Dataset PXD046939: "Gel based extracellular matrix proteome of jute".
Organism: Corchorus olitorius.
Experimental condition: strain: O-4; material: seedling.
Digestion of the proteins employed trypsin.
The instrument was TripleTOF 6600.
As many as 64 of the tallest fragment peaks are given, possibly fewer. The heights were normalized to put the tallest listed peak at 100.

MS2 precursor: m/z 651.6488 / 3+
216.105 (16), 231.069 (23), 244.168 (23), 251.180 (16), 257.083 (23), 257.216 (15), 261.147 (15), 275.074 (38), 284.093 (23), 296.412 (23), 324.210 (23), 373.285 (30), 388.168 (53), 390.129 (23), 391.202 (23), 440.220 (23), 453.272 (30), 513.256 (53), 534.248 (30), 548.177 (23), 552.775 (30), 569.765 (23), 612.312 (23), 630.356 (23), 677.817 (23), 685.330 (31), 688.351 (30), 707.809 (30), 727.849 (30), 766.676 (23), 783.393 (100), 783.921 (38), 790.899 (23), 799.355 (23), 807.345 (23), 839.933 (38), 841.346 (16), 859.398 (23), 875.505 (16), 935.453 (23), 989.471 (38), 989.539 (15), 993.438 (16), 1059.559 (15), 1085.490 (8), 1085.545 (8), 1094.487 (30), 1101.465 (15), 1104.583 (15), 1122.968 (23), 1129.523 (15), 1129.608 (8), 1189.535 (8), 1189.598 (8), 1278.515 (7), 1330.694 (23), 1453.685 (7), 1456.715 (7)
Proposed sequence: C(cam)NIIGYQDTLYVHSNR - 0.90
Mods: carbamidomethylation on C1
Elemental formula: C84H129N25O27S
Calculated monoisotopic mass: 1951.9210 Da
Explained intensity: 27%
From protein: Pectinesterase (COLO4_16756, A0A1R3JFU7)
Organism: Corchorus olitorius
Fragment assignments: y13++ 783.393, b3 388.168, y4 513.256, b2 275.074, y14++ 839.933, y9++ 552.775, y5 612.312, y8 989.539, y9 1104.583